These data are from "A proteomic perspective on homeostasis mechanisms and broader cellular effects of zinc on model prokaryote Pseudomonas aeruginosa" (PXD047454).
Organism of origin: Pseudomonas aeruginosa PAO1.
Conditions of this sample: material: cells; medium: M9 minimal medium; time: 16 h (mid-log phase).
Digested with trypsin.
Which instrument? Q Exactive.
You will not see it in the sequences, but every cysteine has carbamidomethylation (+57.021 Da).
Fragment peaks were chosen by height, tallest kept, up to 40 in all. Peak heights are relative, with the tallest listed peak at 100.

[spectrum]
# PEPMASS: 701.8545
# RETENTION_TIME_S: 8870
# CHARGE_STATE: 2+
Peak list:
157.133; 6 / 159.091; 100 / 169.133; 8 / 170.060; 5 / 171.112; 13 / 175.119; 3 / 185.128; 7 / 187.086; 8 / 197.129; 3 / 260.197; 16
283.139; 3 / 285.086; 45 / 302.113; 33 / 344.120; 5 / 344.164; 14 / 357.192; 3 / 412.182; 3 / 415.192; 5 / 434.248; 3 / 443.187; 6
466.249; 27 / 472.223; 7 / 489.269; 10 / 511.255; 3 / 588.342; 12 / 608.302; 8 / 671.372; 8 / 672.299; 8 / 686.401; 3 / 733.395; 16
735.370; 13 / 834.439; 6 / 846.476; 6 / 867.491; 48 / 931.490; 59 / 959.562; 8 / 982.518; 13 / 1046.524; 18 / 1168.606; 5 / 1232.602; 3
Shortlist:
* GLWDPVM[+15.9949]VNDLK: near certain, 99%
Modified residues: oxidation on M7 | Chemical formula: C63H99N15O19S | Theoretical neutral mass: 1401.6962 Da | Mass error: -1.3 ppm | Bonds covered: 8 of 11 | Protein: Ribonucleoside-diphosphate reductase (nrdA, Q9I4I1) | Organism: Pseudomonas aeruginosa | Order not shown by the fragments: G1-L2, N9-D10, L11-K12
Labelled peaks:
m/z 159.091: W immonium
m/z 169.133: int. PV-CO
m/z 171.112: b2+
m/z 197.129: int. PV
m/z 260.197: y2+
m/z 302.113: int. WD
m/z 344.164: int. PVM[+15.9949]
m/z 357.192: b3+
m/z 434.248: y8-CH4SO++
m/z 466.249: y8++
m/z 472.223: b4+
m/z 489.269: y4+
m/z 588.342: y5+
m/z 671.372: y6-CH4SO+
m/z 672.299: int. PVM[+15.9949]VND
m/z 735.370: y6+
m/z 834.439: y7+
m/z 867.491: y8-CH4SO+
m/z 931.490: y8+
m/z 982.518: y9-CH4SO+
m/z 1046.524: y9+
m/z 1168.606: y10-CH4SO+
m/z 1232.602: y10+